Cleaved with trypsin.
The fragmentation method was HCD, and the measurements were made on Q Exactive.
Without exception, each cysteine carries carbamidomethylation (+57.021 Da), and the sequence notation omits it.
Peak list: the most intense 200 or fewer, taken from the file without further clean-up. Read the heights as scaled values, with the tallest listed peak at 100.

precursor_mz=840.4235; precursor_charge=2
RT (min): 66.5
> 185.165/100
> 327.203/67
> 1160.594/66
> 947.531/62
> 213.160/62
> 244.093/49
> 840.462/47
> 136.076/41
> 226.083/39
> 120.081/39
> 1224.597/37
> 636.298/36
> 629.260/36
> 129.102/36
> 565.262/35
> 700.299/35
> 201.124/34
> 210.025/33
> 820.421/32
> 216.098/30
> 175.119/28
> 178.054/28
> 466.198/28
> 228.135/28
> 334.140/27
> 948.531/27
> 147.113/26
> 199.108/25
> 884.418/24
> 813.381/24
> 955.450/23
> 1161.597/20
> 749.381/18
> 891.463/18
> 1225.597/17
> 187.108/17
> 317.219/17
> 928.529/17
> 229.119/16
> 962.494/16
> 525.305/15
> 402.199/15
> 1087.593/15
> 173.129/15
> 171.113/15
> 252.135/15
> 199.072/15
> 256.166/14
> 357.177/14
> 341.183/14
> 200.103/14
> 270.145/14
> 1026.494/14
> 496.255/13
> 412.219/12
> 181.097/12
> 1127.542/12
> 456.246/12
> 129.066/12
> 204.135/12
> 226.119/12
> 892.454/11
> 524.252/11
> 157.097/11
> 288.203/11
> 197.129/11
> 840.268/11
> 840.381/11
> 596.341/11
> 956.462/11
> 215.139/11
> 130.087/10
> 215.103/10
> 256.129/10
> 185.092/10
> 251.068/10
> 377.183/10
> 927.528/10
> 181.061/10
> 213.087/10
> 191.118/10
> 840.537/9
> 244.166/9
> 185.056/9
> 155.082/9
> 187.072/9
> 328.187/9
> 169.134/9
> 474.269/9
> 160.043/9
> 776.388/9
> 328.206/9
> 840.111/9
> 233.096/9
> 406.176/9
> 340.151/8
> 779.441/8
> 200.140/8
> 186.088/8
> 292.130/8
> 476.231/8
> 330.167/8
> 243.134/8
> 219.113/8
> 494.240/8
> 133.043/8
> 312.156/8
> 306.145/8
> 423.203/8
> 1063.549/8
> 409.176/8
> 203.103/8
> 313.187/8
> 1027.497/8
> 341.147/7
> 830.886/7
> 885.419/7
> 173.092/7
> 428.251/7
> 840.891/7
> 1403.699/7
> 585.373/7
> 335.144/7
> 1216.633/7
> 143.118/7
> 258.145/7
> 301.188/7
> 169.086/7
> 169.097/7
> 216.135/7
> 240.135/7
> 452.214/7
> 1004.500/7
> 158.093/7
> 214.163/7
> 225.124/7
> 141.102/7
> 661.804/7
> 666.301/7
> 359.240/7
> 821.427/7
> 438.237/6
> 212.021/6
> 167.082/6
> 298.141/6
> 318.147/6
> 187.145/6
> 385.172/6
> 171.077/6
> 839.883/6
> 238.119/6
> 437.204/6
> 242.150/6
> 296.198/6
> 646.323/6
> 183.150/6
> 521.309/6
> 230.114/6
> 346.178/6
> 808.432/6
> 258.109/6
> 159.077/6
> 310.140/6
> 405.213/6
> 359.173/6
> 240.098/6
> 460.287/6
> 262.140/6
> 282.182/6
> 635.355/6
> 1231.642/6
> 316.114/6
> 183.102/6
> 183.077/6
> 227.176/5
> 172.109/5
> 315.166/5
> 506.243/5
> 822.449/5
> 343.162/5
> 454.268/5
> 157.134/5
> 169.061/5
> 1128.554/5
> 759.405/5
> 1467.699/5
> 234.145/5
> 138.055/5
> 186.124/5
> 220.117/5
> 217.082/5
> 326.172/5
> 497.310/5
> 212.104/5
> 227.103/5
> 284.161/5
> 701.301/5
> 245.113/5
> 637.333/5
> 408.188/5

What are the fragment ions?
y1 +K (147.113), y2 +D (262.140), y3 +M[+15.9949] (409.176), y4 +G (466.198), y5 +Y (629.260), y6 +A (700.299), y7 +L (813.381), y8 +A (884.418), y9 +A (955.450), y10 +A (1026.494), y11 +T (1127.542), y12 +P (1224.597), b2 +VI (213.160), b3 +N (327.203), b4 +E (456.246), y1-H2O (129.102), y1-NH3 (130.087), y2-NH3 (245.113), y4-CH4SO (402.199), y5-CH4SO (565.262), y6-CH4SO (636.298), y7-CH4SO (749.381), y8-CH4SO (820.421), y9-CH4SO (891.463), y10-CH4SO (962.494), y11-CH4SO (1063.549), y12-CH4SO (1160.594), b4-H2O (438.237), a2 (185.165), a4 (428.251), internal PTA-H2O (252.135), internal AAL (256.166), internal PTA (270.145), internal AYG (292.130), internal TAAA (315.166), internal NEP (341.147), internal PTAA (341.183), internal INE (357.177), internal LAYG (405.213), internal PTAAA (412.219), internal PTAAAL (525.305), Y immonium (136.076), b2 isotope (214.163), b3 isotope (328.206), y6 isotope (701.301), y8-CH4SO isotope (821.427), y8 isotope (885.419), y9 isotope (956.462), y10 isotope (1027.497), y11 isotope (1128.554), y12-CH4SO isotope (1161.597), y12 isotope (1225.597)

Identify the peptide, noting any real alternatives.
VINEPTAAALAYGM[+15.9949]DK
Certainty: 0.99

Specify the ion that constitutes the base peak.
You are looking at a2 at m/z 185.165, which corresponds to the first 2 residues (VI), charge 1+, minus CO.